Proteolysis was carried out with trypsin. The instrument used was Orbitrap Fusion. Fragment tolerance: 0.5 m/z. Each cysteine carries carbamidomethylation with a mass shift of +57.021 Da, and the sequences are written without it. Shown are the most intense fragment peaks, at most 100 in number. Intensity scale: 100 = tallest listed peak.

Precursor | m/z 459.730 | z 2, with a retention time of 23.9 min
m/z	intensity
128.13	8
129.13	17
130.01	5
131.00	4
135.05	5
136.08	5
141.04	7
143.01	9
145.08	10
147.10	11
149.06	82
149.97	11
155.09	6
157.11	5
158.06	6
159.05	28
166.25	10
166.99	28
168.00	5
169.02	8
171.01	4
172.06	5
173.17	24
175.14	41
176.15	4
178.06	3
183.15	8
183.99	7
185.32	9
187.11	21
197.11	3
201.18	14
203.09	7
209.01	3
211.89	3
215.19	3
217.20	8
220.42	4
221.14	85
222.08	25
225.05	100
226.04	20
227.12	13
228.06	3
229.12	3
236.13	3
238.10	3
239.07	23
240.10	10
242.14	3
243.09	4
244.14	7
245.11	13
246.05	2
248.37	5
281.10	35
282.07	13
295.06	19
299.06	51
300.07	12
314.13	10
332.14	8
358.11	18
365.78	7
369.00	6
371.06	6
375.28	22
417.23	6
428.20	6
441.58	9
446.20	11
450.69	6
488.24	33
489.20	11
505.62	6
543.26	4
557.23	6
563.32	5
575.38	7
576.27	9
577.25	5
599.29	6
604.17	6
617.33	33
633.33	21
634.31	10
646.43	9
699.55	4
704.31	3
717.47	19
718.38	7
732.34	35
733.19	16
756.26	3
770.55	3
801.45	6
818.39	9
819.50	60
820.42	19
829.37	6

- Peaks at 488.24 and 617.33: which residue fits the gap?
  gap=129.09; residue=glutamate (E); residue mass=129.04

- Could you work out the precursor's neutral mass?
  917.445 Da, i.e. (m/z − 1.00728) × 2.

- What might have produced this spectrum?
  VSDELAER
Certainty: 0.99

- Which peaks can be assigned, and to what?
    175.14 y1
  375.28 y3
  488.24 y4
  617.33 y5
  732.34 y6
  819.50 y7
  187.11 b2
  157.11 y1-H2O
  158.06 y1-NH3
  599.29 y5-H2O
  801.45 y7-H2O
  169.02 b2-H2O
  159.05 a2
  489.20 y4 isotope
  733.19 y6 isotope
  820.42 y7 isotope

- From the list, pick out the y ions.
  y1, y3, y4, y5, y6 and y7.